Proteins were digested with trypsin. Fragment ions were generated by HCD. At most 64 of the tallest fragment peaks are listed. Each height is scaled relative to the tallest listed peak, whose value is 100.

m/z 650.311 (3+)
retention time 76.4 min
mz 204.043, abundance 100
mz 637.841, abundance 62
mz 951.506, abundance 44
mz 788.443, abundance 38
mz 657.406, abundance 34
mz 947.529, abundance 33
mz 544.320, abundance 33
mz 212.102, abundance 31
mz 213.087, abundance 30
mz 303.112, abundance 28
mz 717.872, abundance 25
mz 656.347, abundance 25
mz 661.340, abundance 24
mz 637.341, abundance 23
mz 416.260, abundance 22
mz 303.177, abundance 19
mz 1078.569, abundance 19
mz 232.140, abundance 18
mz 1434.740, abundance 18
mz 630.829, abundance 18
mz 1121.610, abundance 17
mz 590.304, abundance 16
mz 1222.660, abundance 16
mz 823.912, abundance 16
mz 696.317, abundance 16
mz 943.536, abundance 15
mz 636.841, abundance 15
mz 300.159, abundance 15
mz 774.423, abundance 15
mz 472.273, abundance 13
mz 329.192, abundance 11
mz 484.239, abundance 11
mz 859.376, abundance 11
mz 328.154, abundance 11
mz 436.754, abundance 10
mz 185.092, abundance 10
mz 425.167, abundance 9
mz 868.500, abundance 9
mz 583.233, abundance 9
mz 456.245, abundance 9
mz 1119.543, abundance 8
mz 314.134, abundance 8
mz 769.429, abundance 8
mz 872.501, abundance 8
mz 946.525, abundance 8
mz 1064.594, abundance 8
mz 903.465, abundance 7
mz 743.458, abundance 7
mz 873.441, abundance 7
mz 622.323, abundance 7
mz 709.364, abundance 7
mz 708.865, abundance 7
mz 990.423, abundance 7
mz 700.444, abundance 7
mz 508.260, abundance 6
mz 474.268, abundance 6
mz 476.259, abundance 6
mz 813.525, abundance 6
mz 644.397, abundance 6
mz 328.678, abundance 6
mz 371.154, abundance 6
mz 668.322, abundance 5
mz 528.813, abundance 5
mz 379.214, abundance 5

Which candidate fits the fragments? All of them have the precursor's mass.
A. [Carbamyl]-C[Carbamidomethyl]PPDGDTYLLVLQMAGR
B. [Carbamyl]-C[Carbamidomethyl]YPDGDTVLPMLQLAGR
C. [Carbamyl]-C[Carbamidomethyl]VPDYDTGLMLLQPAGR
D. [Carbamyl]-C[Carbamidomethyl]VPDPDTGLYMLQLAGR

Which one? D, [Carbamyl]-C[Carbamidomethyl]VPDPDTGLYMLQLAGR. How many b and y ions does each candidate match? 5 for A, 8 for B, 8 for C and 17 for D.

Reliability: 99%
Fragment annotation: 185.092 internal PD-28, 204.043 b1, 213.087 internal PD, 232.140 y2, 303.112 b2, 303.177 y3, 314.134 internal PDT, 371.154 internal PDTG, 416.260 y4, 425.167 internal PDPD, 476.259 y8^2, 484.239 internal PDTGL, 544.320 y5, 583.233 internal PDPDTG, 657.406 y6, 708.865 y13-18^2, 709.364 y13-17^2, 717.872 y13^2, 788.443 y7, 823.912 y15^2, 873.441 y16^2, 951.506 y8, 1064.594 y9, 1121.610 y10, 1222.660 y11, 1434.740 y13